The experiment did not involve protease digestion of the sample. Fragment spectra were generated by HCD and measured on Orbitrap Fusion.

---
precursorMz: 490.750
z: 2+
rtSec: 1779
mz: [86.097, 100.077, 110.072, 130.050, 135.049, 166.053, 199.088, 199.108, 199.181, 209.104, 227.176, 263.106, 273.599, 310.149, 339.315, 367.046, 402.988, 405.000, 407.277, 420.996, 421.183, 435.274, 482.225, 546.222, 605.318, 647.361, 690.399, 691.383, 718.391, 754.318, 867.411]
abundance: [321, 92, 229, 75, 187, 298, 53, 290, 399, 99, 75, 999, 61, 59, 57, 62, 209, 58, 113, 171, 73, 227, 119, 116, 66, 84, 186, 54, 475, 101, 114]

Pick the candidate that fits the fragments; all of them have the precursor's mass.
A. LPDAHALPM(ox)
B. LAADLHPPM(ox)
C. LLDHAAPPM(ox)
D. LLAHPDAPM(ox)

Selected: D, LLAHPDAPM(ox). How many b and y ions does each candidate match? 4 for A, 4 for B, 6 for C and 9 for D.

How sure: confident, 99%
Labelled peaks: y1 +M(ox) (166.053); y2 +P (263.106); y5 +PDA (546.222); y7 +AH (754.318); y8 +L (867.411); b2 +LL (227.176); b4 +AH (435.274); b6 +PD (647.361); b7 +A (718.391); y2-CH4SO (199.108); a2 (199.181); a4 (407.277); a7 (690.399); precursor-NH3++ (482.225); int(AH) (209.104); int(AHPD) (421.183); L/I immonium (86.097); H immonium (110.072)